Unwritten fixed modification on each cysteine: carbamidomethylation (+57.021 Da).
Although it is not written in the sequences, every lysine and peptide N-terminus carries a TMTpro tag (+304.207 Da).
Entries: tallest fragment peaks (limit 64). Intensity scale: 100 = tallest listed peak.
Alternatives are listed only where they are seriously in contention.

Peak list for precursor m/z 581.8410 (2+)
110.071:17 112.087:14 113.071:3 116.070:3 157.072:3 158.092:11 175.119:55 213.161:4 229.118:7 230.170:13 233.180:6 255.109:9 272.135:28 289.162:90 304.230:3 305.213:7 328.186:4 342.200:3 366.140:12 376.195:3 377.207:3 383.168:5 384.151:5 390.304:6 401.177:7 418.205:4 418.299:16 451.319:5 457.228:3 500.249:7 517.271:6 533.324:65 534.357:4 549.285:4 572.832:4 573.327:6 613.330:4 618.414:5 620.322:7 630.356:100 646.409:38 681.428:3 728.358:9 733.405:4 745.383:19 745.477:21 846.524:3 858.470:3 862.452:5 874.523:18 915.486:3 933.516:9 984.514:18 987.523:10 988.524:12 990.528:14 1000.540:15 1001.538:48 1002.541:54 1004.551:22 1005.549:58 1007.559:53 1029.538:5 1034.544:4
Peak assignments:
ion	m/z
y1 +R	175.119
y2 +N	289.162
y3 +E	418.205
y4 +V	517.271
y5 +I	630.356
y6 +D	745.383
b1 +I	418.299
b2 +D	533.324
b3 +I	646.409
b4 +V	745.477
b5 +E	874.523
y1-NH3	158.092
y2-NH3	272.135
y3-NH3	401.177
y4-NH3	500.249
y5-NH3	613.330
y6-NH3	728.358
a1	390.304
a3	618.414
a5	846.524
prec-H2O²⁺	572.832
prec-NH3²⁺	573.327
IV internal	213.161
DI internal	229.118
DIV internal	328.186
IVE internal	342.200
DIVE internal	457.228
imm R-NH3	112.087
tag ion	305.213
Peptide call: IDIVENR [almost certain, 99%]
Modifications: only the fixed ones
Elemental formula: C44[13C]7H88N12[15N]2O16
Calculated monoisotopic mass: 1161.6678 Da
Error: -0.3 ppm
Share of listed intensity explained: 56%
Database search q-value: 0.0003
From protein: Argininosuccinate synthase (ASS1, P00966)
Protein positions: 266-272
Neutral mass: 1161.667 Da

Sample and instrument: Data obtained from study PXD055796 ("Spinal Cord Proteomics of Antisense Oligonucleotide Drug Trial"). The origin of the sample is Homo sapiens. Protease for the digest: trypsin. Mass spectrometer: Orbitrap Astral. Fragmentation method: HCD.